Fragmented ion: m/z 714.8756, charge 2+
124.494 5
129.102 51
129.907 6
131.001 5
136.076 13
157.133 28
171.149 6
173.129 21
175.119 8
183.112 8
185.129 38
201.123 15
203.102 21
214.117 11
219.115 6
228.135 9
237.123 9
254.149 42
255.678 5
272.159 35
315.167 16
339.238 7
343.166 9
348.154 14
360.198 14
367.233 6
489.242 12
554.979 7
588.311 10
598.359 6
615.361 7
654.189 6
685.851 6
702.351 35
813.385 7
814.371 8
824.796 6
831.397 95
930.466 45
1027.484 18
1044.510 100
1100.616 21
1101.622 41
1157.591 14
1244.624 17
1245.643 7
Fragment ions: y1 = 175.119; y3 = 360.198; y4 = 489.242; y5 = 588.311; y6 = 702.351; y7 = 831.397; y8 = 930.466; y9 = 1044.510; y10 = 1157.591; y11 = 1244.624; b2 = 185.129; b3 = 272.159; b6 = 598.359; y7-H2O = 813.385; y7-NH3 = 814.371; y9-NH3 = 1027.484; b3-H2O = 254.149; b4-H2O = 367.233; a2 = 157.133; internal SI-CO = 173.129; internal SI-H2O = 183.112; internal SI = 201.123; internal NV = 214.117; internal IN = 228.135; internal SIN = 315.167
What it could be:
#1 LASINVENVEANR 0.99
PTMs: none | Formula: C59H101N19O22 | Precursor mass error: -0.1 ppm | Bond coverage: 10 of 12 | Neutral mass: 1427.737 Da | Residues whose order the peaks leave open: L1-A2, A11-N12

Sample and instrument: The sample derives from Olea europaea subsp. europaea. Conditions of this sample: strain: cultivar Galega vulgar, embryogenic line; material: conditioned culture medium (secretome). The enzyme used for digestion was trypsin. Spectra were acquired on Orbitrap Exploris 240.